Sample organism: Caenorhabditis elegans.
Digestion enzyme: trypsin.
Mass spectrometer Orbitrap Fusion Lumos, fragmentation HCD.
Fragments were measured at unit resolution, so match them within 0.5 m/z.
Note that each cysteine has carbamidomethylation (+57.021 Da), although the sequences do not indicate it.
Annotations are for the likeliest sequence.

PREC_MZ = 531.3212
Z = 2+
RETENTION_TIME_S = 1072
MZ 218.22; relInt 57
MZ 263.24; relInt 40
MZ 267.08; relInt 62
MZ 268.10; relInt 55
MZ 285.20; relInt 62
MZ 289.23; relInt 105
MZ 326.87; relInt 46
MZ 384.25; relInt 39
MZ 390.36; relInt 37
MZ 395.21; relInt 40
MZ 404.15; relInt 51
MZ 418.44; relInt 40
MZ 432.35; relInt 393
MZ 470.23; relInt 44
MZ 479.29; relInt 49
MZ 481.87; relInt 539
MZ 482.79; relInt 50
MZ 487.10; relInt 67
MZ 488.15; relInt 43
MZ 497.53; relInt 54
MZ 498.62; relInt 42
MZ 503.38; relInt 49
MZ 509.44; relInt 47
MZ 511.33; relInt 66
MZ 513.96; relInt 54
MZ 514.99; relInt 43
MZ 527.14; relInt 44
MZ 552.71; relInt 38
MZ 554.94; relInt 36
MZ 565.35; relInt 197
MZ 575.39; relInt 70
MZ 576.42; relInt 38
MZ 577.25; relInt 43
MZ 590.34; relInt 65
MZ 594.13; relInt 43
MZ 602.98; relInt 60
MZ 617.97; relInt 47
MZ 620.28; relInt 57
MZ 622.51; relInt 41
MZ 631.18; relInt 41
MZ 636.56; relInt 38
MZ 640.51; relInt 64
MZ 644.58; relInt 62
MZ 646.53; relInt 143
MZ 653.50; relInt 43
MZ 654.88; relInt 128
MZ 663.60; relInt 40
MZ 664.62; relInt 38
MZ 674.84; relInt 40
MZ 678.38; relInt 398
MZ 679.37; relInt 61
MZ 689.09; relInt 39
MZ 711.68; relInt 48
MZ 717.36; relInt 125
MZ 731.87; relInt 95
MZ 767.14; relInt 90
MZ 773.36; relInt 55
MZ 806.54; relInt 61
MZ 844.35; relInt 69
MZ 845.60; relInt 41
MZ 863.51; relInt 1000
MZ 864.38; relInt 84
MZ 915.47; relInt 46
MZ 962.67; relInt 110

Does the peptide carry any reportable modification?
No, nothing to report.

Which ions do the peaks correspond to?
y2 +AK at 218.22, y3 +A at 289.23, y5 +FE at 565.35, y6 +L at 678.38, y7 +K at 806.54, y8 +G at 863.51, y8^2 at 432.35, y9 +V at 962.67, y9^2 at 481.87, b4 at 384.25, b5 +L at 497.53, b6 +F at 644.58, b9 +EAA at 915.47, y8-H2O at 845.60, b5-H2O at 479.29, y6 iso1 at 679.37, y8 iso1 at 864.38

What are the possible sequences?
VVGKLFEAAK - 99%